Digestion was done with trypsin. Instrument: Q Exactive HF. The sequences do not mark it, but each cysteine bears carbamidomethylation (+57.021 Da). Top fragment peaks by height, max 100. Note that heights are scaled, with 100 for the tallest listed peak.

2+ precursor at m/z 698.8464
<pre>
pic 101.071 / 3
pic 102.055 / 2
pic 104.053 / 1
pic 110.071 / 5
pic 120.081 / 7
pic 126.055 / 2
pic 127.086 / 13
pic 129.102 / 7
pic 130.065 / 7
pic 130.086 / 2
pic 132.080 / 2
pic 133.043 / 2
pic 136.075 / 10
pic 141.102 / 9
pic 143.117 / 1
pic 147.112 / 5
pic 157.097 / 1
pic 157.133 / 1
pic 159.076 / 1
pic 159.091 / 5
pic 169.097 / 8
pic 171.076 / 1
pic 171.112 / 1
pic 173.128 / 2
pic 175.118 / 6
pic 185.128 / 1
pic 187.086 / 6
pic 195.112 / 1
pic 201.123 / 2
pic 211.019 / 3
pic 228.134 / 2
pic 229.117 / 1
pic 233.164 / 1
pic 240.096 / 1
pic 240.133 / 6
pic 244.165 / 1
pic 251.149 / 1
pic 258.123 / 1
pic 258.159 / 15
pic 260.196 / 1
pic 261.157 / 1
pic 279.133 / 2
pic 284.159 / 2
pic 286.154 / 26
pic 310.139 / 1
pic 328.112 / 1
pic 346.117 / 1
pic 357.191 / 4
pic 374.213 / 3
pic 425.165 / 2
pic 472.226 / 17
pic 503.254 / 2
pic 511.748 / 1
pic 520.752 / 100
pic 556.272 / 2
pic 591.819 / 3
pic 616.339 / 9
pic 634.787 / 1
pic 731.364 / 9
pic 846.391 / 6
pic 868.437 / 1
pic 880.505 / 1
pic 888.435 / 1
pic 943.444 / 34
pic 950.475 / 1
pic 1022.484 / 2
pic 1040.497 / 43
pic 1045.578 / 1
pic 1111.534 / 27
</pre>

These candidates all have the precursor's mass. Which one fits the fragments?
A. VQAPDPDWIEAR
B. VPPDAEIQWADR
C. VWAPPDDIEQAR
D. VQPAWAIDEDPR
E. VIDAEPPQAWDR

VWAPPDDIEQAR, candidate C.

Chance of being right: 0.99
Fragment matches: y9^2 520.752, y9 1040.497, y8 943.444, y10 1111.534, b2 286.154, y8^2 472.226, a2 258.159, y5 616.339, y6 731.364, AP-CO internal 141.102, AP internal 169.097, y7 846.391, y1 175.118, Imm-W 159.091, b3 357.191, Imm-Q 101.071, y3 374.213, PPDD internal 425.165, DI-CO internal 201.123, y9-H2O 1022.484, y4 503.254, Imm-E 102.055, y10^2 556.272, PP internal 195.112, PPD internal 310.139, y9-H2O^2 511.748, DI internal 229.117, WA internal 258.123, PDD internal 328.112